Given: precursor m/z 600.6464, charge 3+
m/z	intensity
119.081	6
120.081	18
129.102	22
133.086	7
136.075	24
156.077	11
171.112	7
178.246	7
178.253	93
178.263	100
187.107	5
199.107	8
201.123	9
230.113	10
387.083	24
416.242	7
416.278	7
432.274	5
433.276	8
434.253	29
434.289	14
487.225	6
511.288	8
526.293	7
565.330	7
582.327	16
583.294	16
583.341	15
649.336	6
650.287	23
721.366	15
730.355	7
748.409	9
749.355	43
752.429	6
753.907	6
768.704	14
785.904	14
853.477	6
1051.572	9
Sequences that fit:
- RENSYVPTTGAIIEIH (confidence 90%)
Mods: none | Formula: C79H126N22O26 | Theoretical neutral mass: 1798.9214 Da | Mass error: -2.2 ppm | Intensity explained: 26% | Cleavages seen: 7 of 15 | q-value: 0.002 | Protein match: Seipin (BSCL2, Q96G97) | Species: Homo sapiens
Identified fragments:
119.081	6	?
120.081	18	?
129.102	22	?
133.086	7	?
136.075	24	Imm-Y
156.077	11	y1
171.112	7	?
178.246	7	?
178.253	93	?
178.263	100	?
187.107	5	?
199.107	8	?
201.123	9	?
230.113	10	TGA internal
387.083	24	?
416.242	7	?
416.278	7	?
432.274	5	?
433.276	8	?
434.253	29	?
434.289	14	?
487.225	6	b4
511.288	8	y4
526.293	7	y10²⁺
565.330	7	?
582.327	16	?
583.294	16	?
583.341	15	?
649.336	6	?
650.287	23	b5
721.366	15	a6
730.355	7	?
748.409	9	?
749.355	43	b6
752.429	6	y7
753.907	6	?
768.704	14	?
785.904	14	?
853.477	6	y8
1051.572	9	y10

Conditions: Source species: Homo sapiens. Sample details: material: brain tumor tissue; clinical group: medulloblastoma; extract: HLA class II immunoprecipitation (Tü39 and L243). Protease digestion: not performed. Acquisition: HCD on Orbitrap Fusion Lumos.